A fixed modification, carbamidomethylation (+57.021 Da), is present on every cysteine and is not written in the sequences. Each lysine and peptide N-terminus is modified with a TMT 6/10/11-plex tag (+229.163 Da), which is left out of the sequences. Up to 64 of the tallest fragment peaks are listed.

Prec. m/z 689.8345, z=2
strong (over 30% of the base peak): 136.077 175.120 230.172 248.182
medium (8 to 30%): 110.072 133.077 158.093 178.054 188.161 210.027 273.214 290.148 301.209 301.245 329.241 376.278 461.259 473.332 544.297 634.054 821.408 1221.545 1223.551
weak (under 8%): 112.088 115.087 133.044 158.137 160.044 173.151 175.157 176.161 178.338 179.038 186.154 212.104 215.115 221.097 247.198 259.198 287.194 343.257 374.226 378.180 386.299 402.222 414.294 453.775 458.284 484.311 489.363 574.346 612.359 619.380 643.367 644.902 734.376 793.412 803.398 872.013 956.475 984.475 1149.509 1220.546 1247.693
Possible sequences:
- GSSLCSYYGR, 0.99
PTMs: only the fixed ones; Formula: C56[13C]4H92N15[15N]O19S; Calculated monoisotopic mass: 1377.6550 Da; Precursor error: -0.4 ppm; Bond coverage: 8 of 9; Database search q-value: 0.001; Measured neutral mass: 1377.654 Da; Stretches of unproven order: Y8-G9
Peaks accounted for:
230.172,whole tag
175.120,y1
136.077,imm. Y
821.408,b6
158.093,y1-NH3
461.259,b3
734.376,b5
133.044,imm. C(cam)
574.346,b4
112.088,imm. R-NH3
956.475,a7
984.475,b7
793.412,a6
803.398,b6-H2O
287.194,b1
259.198,a1
374.226,b2
378.180,y3-NH3
215.115,y2-NH3

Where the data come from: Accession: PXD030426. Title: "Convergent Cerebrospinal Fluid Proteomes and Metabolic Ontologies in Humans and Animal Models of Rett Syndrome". Organisms in this study: Homo sapiens and Rattus norvegicus. For digestion, trypsin was used. Mass spectrometer: Orbitrap Fusion Lumos. Fragmentation method: HCD.